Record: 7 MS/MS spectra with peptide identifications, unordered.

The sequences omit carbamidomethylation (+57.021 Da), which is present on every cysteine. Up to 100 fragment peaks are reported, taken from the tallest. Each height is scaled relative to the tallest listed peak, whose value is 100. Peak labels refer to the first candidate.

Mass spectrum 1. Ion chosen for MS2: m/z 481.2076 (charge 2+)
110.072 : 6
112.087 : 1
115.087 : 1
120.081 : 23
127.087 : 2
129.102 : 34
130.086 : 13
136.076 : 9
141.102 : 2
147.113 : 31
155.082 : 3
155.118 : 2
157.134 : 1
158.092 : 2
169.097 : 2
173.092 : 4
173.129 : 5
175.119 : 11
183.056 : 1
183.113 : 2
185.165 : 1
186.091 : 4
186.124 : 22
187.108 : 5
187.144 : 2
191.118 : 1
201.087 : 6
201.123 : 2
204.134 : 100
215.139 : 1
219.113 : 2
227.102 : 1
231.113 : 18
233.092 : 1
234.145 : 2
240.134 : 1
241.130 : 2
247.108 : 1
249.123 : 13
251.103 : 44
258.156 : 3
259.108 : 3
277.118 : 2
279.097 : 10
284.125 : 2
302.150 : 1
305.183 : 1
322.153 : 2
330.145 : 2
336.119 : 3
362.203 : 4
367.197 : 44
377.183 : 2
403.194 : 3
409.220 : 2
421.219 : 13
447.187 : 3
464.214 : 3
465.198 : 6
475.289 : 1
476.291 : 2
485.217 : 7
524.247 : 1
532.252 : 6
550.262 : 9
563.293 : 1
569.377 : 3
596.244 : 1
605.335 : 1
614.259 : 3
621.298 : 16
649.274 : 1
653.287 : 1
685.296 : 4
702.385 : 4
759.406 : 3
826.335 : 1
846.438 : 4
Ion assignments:
112.09 → Imm-R-NH3
120.08 → Imm-F
136.08 → Imm-Y
158.09 → y1-NH3
175.12 → y1
249.12 → a2
258.16 → y2-CH4SO
259.11 → b2-H2O
277.12 → b2
322.15 → y2
330.15 → b3-H2O
421.22 → y3-CH4SO
485.22 → y3
550.26 → y4-CH4SO
596.24 → y4-H2O
614.26 → y4
621.30 → y5-CH4SO
685.30 → y5
Proposed sequence: EFAEYM(+15.99)R [probable]
Calculated monoisotopic mass: 960.4011 Da
Matched intensity: 22%
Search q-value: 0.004
Neutral mass: 960.401 Da
Order not shown by the fragments: E1-F2

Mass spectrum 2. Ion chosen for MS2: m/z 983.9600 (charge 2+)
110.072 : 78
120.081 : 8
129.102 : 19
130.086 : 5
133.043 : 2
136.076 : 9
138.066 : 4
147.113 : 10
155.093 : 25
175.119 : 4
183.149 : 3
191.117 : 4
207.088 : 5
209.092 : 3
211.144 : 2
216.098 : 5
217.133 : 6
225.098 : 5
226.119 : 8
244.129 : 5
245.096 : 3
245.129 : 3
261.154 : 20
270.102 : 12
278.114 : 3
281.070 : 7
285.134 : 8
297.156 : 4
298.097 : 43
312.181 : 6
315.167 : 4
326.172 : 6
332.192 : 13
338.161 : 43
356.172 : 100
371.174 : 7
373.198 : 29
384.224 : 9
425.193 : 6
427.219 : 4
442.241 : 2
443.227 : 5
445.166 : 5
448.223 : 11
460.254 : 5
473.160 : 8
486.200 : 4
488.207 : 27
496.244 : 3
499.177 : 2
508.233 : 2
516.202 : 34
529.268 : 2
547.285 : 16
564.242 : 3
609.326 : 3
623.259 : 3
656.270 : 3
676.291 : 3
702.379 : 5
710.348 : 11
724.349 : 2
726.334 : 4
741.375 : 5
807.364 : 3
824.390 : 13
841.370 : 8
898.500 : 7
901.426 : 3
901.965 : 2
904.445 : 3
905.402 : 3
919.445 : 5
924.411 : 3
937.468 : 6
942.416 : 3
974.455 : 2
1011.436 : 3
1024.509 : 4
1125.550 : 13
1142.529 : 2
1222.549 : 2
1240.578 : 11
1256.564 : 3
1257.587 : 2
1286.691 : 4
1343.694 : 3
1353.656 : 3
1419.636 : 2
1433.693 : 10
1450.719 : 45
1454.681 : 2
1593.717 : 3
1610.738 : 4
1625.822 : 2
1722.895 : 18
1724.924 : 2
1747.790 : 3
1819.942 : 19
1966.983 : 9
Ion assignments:
110.07 → Imm-H
120.08 → Imm-F
129.10 → y1-H2O
130.09 → y1-NH3
133.04 → Imm-C(cam)
136.08 → Imm-Y
147.11 → y1
183.15 → internal PI-CO
191.12 → a2
211.14 → internal PI
216.10 → internal SQ
244.13 → y2-NH3
261.15 → y2
270.10 → internal HC-CO
278.11 → internal NY
285.13 → internal FH
298.10 → internal HC
315.17 → y3-NH3
326.17 → internal PID
332.19 → y3
338.16 → b3-H2O
356.17 → b3
371.17 → internal CPI
427.22 → internal PIDT
442.24 → y4-H2O
443.23 → y4-NH3
445.17 → internal FHC
460.25 → y4
486.20 → internal CPID
488.21 → a4
508.23 → internal HCPI
516.20 → b4
529.27 → y5-H2O
547.29 → y5
710.35 → y6
726.33 → b6
807.36 → y7-NH3
824.39 → y7
841.37 → b7
924.41 → b8-H2O
937.47 → y8
942.42 → b8
974.46 → p-H2O²⁺
1011.44 → b9-H2O
1024.51 → y9
1125.55 → y10
1142.53 → b10
1222.55 → y11-H2O
1240.58 → y11
1256.56 → b11
1353.66 → y12
1419.64 → b12
1433.69 → y13-NH3
1450.72 → y13
1593.72 → y14-NH3
1610.74 → y14
1747.79 → y15
Proposed sequence: AFHCPIDTSLNYSQANK at M+1 [secure]
Calculated monoisotopic mass: 1964.9051 Da
Matched intensity: 72%
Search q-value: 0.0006
Neutral mass: 1965.905 Da (M+1 peak)
Order not shown by the fragments: A1-F2

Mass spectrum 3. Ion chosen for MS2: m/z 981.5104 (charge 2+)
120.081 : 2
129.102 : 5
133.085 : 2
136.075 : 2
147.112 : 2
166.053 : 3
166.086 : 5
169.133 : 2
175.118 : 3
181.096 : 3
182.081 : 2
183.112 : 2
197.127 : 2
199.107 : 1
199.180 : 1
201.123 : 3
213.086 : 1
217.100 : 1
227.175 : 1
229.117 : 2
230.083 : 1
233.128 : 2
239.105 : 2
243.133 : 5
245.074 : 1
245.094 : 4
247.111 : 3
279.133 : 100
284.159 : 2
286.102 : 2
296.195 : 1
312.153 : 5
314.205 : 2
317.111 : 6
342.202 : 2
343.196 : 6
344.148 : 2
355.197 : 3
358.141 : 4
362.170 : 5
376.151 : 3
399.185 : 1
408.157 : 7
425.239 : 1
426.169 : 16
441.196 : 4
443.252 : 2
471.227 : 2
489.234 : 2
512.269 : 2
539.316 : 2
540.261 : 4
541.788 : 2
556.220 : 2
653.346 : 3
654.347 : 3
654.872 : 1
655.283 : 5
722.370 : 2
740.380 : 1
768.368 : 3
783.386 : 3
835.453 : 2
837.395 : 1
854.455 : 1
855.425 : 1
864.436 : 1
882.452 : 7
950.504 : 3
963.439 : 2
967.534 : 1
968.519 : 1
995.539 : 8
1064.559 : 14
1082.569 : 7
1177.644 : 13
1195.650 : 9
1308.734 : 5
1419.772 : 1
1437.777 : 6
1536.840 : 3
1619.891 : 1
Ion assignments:
136.08 → Imm-Y
169.13 → internal PV-CO
182.08 → y1
183.11 → internal LS-H2O
197.13 → internal PV
199.18 → internal LL-CO
201.12 → internal LS
213.09 → internal DP
217.10 → internal M(+15.99)P-CO
227.18 → internal LL
229.12 → internal EV
243.13 → internal LE
245.07 → internal DE
245.09 → internal M(+15.99)P
247.11 → internal VM(+15.99)
279.13 → y2
296.20 → internal LSL-H2O
312.15 → internal VDP
314.21 → internal LSL
342.20 → internal EVL
343.20 → b3
358.14 → internal EVM(+15.99)-H2O
362.17 → y3-CH4SO
376.15 → internal EVM(+15.99)
408.16 → y3-H2O
426.17 → y3
441.20 → internal PVDE
443.25 → internal SLLE
489.23 → internal LEVM(+15.99)
539.32 → b5
540.26 → internal PVDEV
541.79 → b10²⁺
653.35 → internal PVDEVL
654.35 → b6
654.87 → b12²⁺
783.39 → b7
854.46 → a8
864.44 → b8-H2O
882.45 → b8
995.54 → b9
1064.56 → b10-H2O
1082.57 → b10
1177.64 → b11-H2O
1195.65 → b11
1308.73 → b12
1419.77 → b13-H2O
1437.78 → b13
1536.84 → b14
1619.89 → b15-CH4SO
Proposed sequence: KVDPVDEVLSLLEVM(+15.99)PY [secure]
Calculated monoisotopic mass: 1961.0067 Da
Matched intensity: 79%
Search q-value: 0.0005
Protein match: Nuclear valosin-containing protein-like (LOC118267430, A0A2H1WAY0)
Neutral mass: 1961.006 Da
Order not shown by the fragments: K1-D3, P4-V5

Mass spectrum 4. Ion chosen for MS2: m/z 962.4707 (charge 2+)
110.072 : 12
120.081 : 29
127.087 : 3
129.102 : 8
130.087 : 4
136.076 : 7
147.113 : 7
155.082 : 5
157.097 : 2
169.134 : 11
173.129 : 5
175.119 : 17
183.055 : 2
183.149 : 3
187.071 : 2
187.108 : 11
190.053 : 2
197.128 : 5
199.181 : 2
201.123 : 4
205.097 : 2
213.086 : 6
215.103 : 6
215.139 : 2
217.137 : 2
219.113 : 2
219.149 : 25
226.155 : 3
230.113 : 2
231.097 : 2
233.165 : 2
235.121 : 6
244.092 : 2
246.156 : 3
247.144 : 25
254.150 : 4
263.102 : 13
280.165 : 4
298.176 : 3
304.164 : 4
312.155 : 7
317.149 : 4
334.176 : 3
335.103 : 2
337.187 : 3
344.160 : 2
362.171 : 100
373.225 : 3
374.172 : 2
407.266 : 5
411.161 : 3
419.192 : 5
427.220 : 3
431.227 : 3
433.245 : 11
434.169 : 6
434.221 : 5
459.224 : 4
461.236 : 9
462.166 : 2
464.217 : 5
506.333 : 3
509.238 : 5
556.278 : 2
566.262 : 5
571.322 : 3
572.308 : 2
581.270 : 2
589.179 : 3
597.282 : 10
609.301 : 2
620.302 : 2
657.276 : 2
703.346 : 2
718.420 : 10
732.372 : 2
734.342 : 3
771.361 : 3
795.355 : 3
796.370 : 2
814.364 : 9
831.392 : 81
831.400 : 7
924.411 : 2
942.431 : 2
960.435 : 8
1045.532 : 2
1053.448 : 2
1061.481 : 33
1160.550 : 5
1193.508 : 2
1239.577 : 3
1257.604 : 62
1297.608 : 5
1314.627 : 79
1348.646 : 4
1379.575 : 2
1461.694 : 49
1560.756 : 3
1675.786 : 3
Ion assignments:
110.07 → Imm-H
120.08 → Imm-F
127.09 → internal GP-CO
136.08 → Imm-Y
155.08 → internal GP
169.13 → internal PV-CO
173.13 → internal VT-CO
175.12 → y1
187.11 → internal DV-CO
197.13 → internal PV
201.12 → internal VT
205.10 → internal FG
213.09 → internal TE-H2O
215.10 → internal DV
219.15 → a2
231.10 → internal TE
235.12 → internal PH
247.14 → b2
254.15 → internal GPV
263.10 → internal FD
280.17 → internal PVT-H2O
298.18 → internal PVT
304.16 → internal VFG
334.18 → a3
344.16 → b3-H2O
362.17 → b3
419.19 → internal DVFG
427.22 → internal PVTE
433.25 → a4
434.22 → y3
461.24 → b4
509.24 → internal FDVF
597.28 → y4
620.30 → y10-H2O²⁺
734.34 → y5
814.36 → y6-NH3
831.39 → y6
942.43 → y7-H2O
960.44 → y7
1061.48 → y8
1160.55 → y9
1257.60 → y10
1297.61 → y11-NH3
1314.63 → y11
1461.69 → y12
1560.76 → y13
1675.79 → y14
Proposed sequence: VFDVFGPVTEPHYCVR at M+2 [secure]
Calculated monoisotopic mass: 1920.9193 Da
Matched intensity: 80%
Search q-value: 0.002
Neutral mass: 1922.927 Da (M+2 peak)
Order not shown by the fragments: V1-F2, C14-V15

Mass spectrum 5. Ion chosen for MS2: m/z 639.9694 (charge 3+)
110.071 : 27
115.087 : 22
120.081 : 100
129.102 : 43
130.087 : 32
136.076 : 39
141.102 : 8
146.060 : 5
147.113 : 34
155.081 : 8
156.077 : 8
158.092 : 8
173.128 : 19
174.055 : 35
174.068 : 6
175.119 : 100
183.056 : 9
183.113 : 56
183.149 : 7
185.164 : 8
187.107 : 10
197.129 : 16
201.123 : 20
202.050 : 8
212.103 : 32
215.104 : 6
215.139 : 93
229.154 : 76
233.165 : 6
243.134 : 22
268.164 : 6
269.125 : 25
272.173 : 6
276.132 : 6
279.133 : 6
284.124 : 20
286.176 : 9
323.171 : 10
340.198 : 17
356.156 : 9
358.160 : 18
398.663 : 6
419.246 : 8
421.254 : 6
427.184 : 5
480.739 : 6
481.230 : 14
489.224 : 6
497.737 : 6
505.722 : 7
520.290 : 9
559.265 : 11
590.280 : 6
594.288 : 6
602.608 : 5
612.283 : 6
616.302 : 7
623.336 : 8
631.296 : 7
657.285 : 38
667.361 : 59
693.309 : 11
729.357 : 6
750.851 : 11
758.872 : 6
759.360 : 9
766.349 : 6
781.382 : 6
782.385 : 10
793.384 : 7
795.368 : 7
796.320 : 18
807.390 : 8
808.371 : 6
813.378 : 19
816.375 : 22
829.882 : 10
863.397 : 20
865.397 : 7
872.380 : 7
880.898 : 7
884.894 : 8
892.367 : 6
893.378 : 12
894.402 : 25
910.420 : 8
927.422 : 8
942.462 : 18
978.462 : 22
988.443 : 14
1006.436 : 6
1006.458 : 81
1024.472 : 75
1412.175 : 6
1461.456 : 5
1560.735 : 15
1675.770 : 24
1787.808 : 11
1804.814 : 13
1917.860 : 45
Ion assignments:
120.08 → Imm-F
158.09 → y1-NH3
175.12 → y1
215.14 → a2
243.13 → b2
358.16 → b3
419.25 → y3
520.29 → y4
559.27 → y14³⁺
667.36 → y5
782.39 → y6
796.32 → b7
829.88 → y14-NH3²⁺
894.40 → y15-NH3²⁺
1560.74 → y13
1675.77 → y14
1787.81 → y15-NH3
1804.81 → y15
Proposed sequence: LEDLSEAIVQDFTLMR plus a calcium ion in place of two protons (+37.947 Da), site not determined [probable]
Neutral mass: 1916.886 Da

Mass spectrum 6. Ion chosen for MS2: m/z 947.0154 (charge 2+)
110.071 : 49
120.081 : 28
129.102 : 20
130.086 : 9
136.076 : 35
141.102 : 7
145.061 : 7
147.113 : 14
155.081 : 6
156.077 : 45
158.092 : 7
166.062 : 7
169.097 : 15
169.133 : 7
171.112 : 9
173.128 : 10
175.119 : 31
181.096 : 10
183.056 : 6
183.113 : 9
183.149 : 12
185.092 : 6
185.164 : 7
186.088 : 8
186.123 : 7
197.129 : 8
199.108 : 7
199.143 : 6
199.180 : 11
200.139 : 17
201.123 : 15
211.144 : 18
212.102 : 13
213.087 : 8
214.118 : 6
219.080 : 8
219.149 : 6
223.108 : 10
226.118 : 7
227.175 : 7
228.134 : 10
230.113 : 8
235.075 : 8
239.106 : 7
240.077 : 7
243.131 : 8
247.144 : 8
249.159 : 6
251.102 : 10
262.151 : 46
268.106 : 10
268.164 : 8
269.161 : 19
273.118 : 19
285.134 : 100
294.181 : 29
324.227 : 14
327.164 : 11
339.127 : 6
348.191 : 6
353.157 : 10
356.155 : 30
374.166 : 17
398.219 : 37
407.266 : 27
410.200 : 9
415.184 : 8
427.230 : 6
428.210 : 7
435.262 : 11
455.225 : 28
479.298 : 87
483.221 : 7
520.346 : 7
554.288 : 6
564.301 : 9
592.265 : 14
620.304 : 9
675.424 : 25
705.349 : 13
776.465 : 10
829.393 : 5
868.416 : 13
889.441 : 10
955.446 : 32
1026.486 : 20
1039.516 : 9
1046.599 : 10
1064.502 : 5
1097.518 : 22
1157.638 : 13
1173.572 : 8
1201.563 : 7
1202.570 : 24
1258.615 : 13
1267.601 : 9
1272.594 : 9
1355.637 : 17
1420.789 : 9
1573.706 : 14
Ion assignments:
110.07 → Imm-H
120.08 → Imm-F
145.06 → b2
156.08 → y1
214.12 → internal AAA
269.16 → y2
273.12 → b3
294.18 → internal PVP
324.23 → internal PLL
348.19 → internal TVF
356.16 → b4-H2O
374.17 → b4
407.27 → internal PVPL
455.23 → b5-H2O
479.30 → y4
520.35 → internal PVPLL
620.30 → b6
675.42 → y6
776.47 → y7
1046.60 → y11
1157.64 → y12-NH3
1420.79 → y14
Proposed sequence: SGQTVFVQGAAATPVPLLH [secure]
Calculated monoisotopic mass: 1892.0156 Da
Matched intensity: 33%
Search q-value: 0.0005
Protein match: 4-hydroxybutyrate coenzyme A transferase (LOC118270393, A0A9R0EYQ1)
Neutral mass: 1892.016 Da
Order not shown by the fragments: S1-G2, V7-Q8, G9-A12, P14-V15, P16-L17

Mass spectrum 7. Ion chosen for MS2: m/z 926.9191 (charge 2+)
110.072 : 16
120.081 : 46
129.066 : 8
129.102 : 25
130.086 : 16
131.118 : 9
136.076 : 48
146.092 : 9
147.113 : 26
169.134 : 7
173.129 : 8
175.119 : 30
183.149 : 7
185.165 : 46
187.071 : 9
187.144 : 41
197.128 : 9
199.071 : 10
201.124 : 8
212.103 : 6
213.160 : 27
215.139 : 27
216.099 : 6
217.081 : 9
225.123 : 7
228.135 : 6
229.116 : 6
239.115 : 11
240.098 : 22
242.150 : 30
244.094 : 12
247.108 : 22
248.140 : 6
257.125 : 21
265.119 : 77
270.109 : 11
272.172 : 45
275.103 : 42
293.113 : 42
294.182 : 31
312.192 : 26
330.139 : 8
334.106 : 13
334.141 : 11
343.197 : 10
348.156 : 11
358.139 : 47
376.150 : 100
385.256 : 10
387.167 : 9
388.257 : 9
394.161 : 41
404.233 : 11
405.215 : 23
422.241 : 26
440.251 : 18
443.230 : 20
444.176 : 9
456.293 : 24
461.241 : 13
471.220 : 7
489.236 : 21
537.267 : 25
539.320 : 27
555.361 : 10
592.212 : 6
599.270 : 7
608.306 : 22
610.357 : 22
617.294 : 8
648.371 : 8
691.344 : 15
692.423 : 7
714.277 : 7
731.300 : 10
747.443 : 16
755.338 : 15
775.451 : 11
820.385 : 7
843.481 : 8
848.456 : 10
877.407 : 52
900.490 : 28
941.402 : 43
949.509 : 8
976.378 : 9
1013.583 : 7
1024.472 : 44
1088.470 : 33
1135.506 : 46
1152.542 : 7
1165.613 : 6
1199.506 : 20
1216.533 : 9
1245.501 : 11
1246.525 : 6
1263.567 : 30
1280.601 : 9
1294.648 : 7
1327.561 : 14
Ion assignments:
120.08 → Imm-F
129.10 → y1-H2O
130.09 → y1-NH3
136.08 → Imm-Y
147.11 → y1
265.12 → a2
275.10 → b2-H2O
293.11 → b2
294.18 → y2
334.11 → internal GEM(+15.99)
334.14 → internal FGE
343.20 → internal TLQ
376.15 → b3-H2O
394.16 → b3
404.23 → y3-H2O
405.22 → y3-NH3
422.24 → y3
489.24 → b4-H2O
537.27 → y4
608.31 → y5
617.29 → b5-H2O
691.34 → y6-CH4SO
755.34 → y6
820.39 → y7-CH4SO
877.41 → y8-CH4SO
941.40 → y8
1024.47 → y9-CH4SO
1088.47 → y9
1199.51 → y10-NH3
1216.53 → y10
1327.56 → y11-NH3
Proposed sequence: EYTLQQFGEM(+15.99)ADQFK at M+2 [secure]
Calculated monoisotopic mass: 1849.8193 Da
Matched intensity: 47%
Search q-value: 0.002
Neutral mass: 1851.824 Da (M+2 peak)
Order not shown by the fragments: E1-Y2, L4-Q5, G8-E9

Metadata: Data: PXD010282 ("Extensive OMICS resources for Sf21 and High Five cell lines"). Species in the dataset: Spodoptera frugiperda and Trichoplusia ni. Enzyme used for proteolysis: trypsin. Multiply charged fragments may be listed at their singly charged m/z, since the data were charge-deconvoluted.